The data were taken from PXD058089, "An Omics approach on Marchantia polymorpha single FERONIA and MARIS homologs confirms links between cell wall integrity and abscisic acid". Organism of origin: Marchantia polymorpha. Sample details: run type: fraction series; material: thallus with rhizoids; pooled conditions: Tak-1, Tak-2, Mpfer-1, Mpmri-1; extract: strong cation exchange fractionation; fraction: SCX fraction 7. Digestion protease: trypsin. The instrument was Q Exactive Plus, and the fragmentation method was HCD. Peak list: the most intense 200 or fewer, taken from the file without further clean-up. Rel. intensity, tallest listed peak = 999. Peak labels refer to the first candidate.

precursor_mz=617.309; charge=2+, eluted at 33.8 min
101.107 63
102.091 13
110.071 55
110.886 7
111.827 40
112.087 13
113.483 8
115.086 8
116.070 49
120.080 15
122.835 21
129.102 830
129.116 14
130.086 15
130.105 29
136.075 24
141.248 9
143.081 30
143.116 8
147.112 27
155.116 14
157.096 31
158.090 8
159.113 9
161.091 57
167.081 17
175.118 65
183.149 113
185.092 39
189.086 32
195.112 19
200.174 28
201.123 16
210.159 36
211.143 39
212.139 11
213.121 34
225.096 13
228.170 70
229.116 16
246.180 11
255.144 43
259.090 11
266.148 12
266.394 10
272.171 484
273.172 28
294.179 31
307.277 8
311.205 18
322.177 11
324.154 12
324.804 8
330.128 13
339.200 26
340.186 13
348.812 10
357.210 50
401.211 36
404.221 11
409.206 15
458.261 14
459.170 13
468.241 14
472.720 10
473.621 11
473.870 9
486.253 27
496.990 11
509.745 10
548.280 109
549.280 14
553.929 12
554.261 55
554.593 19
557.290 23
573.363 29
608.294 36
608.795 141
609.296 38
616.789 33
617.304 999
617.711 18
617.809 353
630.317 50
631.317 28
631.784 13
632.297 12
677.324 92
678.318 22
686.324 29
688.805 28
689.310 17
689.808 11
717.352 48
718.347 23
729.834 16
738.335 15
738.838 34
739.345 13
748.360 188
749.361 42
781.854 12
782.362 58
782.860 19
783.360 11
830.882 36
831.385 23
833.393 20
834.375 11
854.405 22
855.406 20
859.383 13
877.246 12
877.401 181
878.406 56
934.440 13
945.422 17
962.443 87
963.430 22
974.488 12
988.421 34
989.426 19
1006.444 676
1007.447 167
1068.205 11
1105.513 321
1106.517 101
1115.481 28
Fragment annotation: a1 (101.107), immonium R-NH3 (112.087), immonium F (120.080), y1-NH3 (158.090), y1 (175.118), a2 (200.174), int VE-CO (201.123), b2-H2O (210.159), b2-NH3 (211.143), b2 (228.170), int VE (229.116), y2-NH3 (255.144), int EE (259.090), y2 (272.171), y2 isotope (273.172), int EEA (330.128), b3-H2O (339.200), b3-NH3 (340.186), b3 (357.210), y3 (401.211), a4 (458.261), int EEAE (459.170), b4-H2O (468.241), b8-H2O++ (472.720), b4 (486.253), y4 (548.280), y4 isotope (549.280), b5 (557.290), parent-NH3++ (608.795), parent-NH3++ isotope (609.296), parent++ (617.304), parent++ isotope (617.809), y5 (677.324), y6 (748.360), y6 isotope (749.361), b7 (833.393), y7-H2O (859.383), y7 (877.401), y7 isotope (878.406), b8-NH3 (945.422), b8 (962.443), y8 (1006.444), y8 isotope (1007.447), y9 (1105.513), y9 isotope (1106.517)
Interpretation: KVEEAEFEPR, almost certain, 99%
Theoretical neutral mass: 1232.6037 Da | Protein: HP domain-containing protein (Mp_1g24640, A0AAF6ATW4) | Protein positions: 131-140 | Neutral mass: 1232.603 Da | Residues the ladder does not order: none
Another precursor seems to contribute: STPSVNSSAYHSPETQR, charge 3, m/z 616.62; its peaks: b2 (189.086), y3 (404.221), y5 (630.317), y6 (717.352), b9 (831.385), y7 (854.405)